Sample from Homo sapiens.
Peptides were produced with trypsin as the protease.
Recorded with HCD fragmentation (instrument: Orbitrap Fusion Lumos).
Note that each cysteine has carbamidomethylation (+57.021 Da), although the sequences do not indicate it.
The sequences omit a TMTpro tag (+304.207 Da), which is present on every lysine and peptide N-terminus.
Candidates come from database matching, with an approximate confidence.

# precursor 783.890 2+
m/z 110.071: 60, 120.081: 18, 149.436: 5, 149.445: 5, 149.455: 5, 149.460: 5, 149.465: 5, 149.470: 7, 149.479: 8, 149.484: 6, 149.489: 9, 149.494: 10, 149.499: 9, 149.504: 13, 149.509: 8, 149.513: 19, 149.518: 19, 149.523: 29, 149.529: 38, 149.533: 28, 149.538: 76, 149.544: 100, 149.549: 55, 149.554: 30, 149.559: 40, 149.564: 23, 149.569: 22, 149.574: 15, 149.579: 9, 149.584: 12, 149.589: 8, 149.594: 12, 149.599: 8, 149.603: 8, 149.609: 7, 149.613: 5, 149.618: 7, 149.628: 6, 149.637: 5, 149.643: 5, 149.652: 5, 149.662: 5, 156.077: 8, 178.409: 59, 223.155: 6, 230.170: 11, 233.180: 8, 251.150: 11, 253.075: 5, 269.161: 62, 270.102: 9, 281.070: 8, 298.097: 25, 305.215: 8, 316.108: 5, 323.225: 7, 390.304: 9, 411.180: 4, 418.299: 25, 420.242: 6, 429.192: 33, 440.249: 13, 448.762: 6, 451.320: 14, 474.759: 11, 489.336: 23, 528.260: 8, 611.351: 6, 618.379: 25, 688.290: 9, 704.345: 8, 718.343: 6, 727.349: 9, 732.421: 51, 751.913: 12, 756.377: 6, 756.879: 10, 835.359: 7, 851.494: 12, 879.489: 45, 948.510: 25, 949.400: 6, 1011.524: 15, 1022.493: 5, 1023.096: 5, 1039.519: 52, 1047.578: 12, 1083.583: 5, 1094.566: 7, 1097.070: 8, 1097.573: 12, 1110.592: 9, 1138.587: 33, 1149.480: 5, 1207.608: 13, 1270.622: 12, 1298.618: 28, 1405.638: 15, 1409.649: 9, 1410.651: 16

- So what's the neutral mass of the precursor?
  With 1.00728 as the proton mass, (m/z − 1.00728) × 2 = 1565.765 Da.

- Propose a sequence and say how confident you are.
    LAENFCVCHL	0.99

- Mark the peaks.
  110.071: imm(H), 120.081: imm(F), 251.150: y2-H2O, 269.161: y2, 305.215: tag ion, 390.304: a1, 411.180: y3-H2O, 418.299: b1, 429.192: y3, 489.336: b2, 528.260: y4, 618.379: b3, 688.290: y5, 718.343: b9++, 732.421: b4, 835.359: y6, 851.494: a5, 879.489: b5, 949.400: y7, 1011.524: a6, 1022.493: b6-NH3, 1039.519: b6, 1110.592: a7, 1138.587: b7, 1149.480: y9, 1270.622: a8, 1298.618: b8

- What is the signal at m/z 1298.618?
  It is b8 at m/z 1298.618: the first 8 residues (LAENFCVC), charge 1+.